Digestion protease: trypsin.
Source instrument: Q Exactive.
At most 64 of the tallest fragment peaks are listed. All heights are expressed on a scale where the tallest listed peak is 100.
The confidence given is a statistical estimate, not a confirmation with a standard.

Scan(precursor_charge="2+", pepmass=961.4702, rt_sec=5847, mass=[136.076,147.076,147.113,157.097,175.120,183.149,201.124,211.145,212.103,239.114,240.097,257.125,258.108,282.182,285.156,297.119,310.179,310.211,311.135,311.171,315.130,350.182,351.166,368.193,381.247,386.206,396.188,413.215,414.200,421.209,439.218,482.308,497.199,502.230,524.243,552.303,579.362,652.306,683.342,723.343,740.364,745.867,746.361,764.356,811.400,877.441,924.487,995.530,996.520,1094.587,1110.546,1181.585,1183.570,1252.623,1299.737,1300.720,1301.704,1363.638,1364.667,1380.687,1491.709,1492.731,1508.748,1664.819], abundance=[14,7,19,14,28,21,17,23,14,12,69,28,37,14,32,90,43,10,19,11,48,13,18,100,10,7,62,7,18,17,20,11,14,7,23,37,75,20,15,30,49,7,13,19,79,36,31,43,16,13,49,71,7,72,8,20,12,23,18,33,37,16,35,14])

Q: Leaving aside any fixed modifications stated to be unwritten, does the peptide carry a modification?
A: No modification to report.

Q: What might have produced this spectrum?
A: EQGVQQAADAIAGMLEYK, very strong, 99%

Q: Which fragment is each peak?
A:
immonium Y	136.076
y1	147.113
int GV	157.097
b2-H2O	240.097
int QQ	257.125
b2	258.108
int QGV	285.156
b3-H2O	297.119
y2	310.179
b3	315.130
a4	386.206
b4-H2O	396.188
int QGVQ	413.215
b4	414.200
y3-H2O	421.209
y3	439.218
b5-H2O	524.243
y4	552.303
b6-H2O	652.306
y5	683.342
b7-H2O	723.343
y6	740.364
y14-H2O++	745.867
y14-NH3++	746.361
y7	811.400
y8	924.487
y9	995.530
y10	1110.546
y11	1181.585
y12	1252.623
y13-NH3	1363.638
y13	1380.687
y14-NH3	1491.709
y14	1508.748
y16	1664.819

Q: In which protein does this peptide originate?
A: Helicase HerA central domain-containing protein (MXAN_1591, Q1DBY0), residues 869 to 886.

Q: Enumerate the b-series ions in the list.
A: b2, b3 and b4.